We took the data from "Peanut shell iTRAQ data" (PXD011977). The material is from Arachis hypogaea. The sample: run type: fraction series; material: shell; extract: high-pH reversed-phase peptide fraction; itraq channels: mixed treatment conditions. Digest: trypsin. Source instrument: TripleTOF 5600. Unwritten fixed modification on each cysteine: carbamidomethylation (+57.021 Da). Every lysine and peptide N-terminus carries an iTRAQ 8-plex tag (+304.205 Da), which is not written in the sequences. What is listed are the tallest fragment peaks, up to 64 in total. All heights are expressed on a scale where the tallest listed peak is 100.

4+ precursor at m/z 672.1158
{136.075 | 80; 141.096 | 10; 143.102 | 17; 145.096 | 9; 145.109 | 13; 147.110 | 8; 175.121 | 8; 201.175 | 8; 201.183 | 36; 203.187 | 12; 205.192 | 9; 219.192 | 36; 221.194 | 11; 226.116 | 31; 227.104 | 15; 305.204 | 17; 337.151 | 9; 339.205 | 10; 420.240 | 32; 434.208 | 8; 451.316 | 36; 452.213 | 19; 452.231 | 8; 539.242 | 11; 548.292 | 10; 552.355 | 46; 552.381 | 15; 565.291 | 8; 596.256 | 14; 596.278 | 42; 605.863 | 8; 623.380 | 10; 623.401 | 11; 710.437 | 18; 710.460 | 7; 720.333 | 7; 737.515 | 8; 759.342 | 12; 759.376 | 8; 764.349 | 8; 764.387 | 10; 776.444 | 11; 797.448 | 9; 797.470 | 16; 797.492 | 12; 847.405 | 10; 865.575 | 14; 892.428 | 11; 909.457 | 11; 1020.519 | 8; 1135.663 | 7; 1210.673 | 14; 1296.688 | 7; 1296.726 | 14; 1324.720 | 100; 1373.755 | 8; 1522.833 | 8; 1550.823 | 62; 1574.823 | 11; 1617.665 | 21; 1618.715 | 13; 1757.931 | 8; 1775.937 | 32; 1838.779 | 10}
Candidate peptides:
1) DQSEQKPEPQLSSATK (very high, 99%)
PTMs: only the fixed ones
Molecular formula: C94[13C]21H193N30[15N]3O39
Precursor mass error: -15.2 ppm
Backbone bonds with an ion: 12 of 15
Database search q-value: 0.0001
Precursor neutral mass: 2684.434 Da
Explained peaks: 451.32 = y1, 552.36 = y2, 623.40 = y3, 710.44 = y4, 797.47 = y5, 1135.66 = y8, 420.24 = b1, 548.29 = b2, 764.39 = b4, 892.43 = b5, 1324.72 = b6, 1550.82 = b8, 1775.94 = b10, 1757.93 = b10-H2O, 1296.73 = a6, 1522.83 = a8, 452.21 = internal PEPQ